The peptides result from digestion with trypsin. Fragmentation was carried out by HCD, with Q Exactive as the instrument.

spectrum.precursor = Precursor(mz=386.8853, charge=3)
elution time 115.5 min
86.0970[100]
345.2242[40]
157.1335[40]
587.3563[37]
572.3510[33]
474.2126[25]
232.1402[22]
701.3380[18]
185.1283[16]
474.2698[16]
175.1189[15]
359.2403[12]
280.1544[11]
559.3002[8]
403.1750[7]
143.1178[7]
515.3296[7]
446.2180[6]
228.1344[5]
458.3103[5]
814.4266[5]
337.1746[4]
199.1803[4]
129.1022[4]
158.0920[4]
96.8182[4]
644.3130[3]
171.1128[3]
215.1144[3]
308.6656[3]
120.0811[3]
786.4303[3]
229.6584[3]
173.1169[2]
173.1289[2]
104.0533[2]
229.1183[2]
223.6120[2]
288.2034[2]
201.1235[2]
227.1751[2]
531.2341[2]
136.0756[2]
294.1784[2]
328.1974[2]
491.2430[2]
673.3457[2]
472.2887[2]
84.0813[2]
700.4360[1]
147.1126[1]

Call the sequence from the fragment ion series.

The precursor at m/z 386.8853, charge 3+, has a neutral mass of 1157.634 Da.

y ladder, read from the C-terminal end, beginning with water plus a proton (19.018):
y1 175.1189: +156.1011 = R
y2 232.1402: +57.0213 = G
y3 345.2242: +113.0840 = L/I
y4 458.3103: +113.0861 = L/I
y5 515.3296: +57.0193 = G
y6 572.3510: +57.0214 = G
Step from the last y ion to MH+: 586.29 = residues left unassigned

With a proton (1.007) as the starting point, the b ladder from the N-terminus reads:
b? 403.1750: +402.1677 = residues left unassigned
b? 474.2126: +71.0376 = A
b? 644.3130: +170.1004 = a gap, perhaps A + V, or G + L/I
b? 701.3380: +57.0250 = G
b? 814.4266: +113.0886 = L/I
What is left from the last b ion to MH+ less water: 326.20 = residues left unassigned

The complement of y 572.3510 lies 113.09 from b 474.2126: L/I

These singly charged ions give only part of the sequence: <gap 402.1677>ALGGLLGR. L stands for leucine or isoleucine, which have the same mass.

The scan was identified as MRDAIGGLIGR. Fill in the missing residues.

Gap 402.1677 -> MRD (402.169)
The whole peptide comes to 1157.634 Da, against 1157.634 measured.

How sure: 0.99
Fragment annotation:
imm L/I 86.0970
y3+ 345.2242
int(AI-CO) 157.1335
y6+ 572.3510
b4+ 474.2126
y2+ 232.1402
b7+ 701.3380
int(AI) 185.1283
y1+ 175.1189
b3+ 403.1750
int(IG-CO) 143.1178
y5+ 515.3296
a4+ 446.2180
int(IGG) 228.1344
y4+ 458.3103
b8+ 814.4266
int(LI-CO) 199.1803
y1-NH3+ 158.0920
b6+ 644.3130
int(IG) 171.1128
y2-NH3+ 215.1144
a8+ 786.4303
y4++ 229.6584
y3++ 173.1169
imm M 104.0533
int(LI) 227.1751
y3-NH3+ 328.1974
a7+ 673.3457